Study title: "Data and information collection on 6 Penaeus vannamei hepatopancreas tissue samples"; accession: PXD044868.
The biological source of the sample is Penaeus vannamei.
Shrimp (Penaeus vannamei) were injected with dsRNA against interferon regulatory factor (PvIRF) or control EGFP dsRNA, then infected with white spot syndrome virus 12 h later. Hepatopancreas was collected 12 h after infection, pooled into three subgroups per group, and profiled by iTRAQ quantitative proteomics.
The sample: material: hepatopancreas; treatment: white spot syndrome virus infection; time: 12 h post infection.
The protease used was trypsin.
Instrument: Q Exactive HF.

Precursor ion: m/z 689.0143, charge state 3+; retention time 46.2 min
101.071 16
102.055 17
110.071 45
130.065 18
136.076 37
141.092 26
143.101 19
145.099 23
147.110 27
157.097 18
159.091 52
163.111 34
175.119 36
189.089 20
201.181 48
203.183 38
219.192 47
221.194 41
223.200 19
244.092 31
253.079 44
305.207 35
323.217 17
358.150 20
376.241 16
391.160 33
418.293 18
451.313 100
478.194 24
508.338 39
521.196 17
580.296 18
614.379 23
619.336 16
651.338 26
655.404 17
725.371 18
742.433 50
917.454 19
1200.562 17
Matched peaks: 175.119 y1, 917.454 y7, 1200.562 y10, 580.296 b3, 651.338 b4, 101.071 imm(Q), 102.055 imm(E), 159.091 imm(W)
Peptide: [iTRAQ8plex]-GM[Oxidation]AALTPADWQDLAER
ID confidence: possible, 40%
Measured neutral mass: 2064.021 Da